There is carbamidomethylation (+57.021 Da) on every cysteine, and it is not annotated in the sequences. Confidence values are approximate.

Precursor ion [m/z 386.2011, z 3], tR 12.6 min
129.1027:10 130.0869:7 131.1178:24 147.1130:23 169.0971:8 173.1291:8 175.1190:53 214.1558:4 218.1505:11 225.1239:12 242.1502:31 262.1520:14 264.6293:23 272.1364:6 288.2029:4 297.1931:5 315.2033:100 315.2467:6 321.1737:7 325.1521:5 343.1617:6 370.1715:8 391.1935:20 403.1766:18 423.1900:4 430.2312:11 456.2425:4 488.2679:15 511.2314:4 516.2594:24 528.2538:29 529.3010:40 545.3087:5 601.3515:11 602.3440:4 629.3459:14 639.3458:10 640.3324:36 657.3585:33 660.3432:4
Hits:
* RDMIIHESR, 99%
Formula: C47H81N17O15S
Calculated monoisotopic mass: 1155.5819 Da
Bond coverage: 7 of 8
Annotation: 175.1190 (y1); 262.1520 (y2); 264.6293 (y4++); 272.1364 (b2); 321.1737 (y5++); 391.1935 (y3); 403.1766 (b3); 488.2679 (a4); 511.2314 (y4-NH3); 516.2594 (b4); 528.2538 (y4); 601.3515 (a5); 629.3459 (b5)

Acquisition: Proteolysis: trypsin. Which instrument? Q Exactive HF.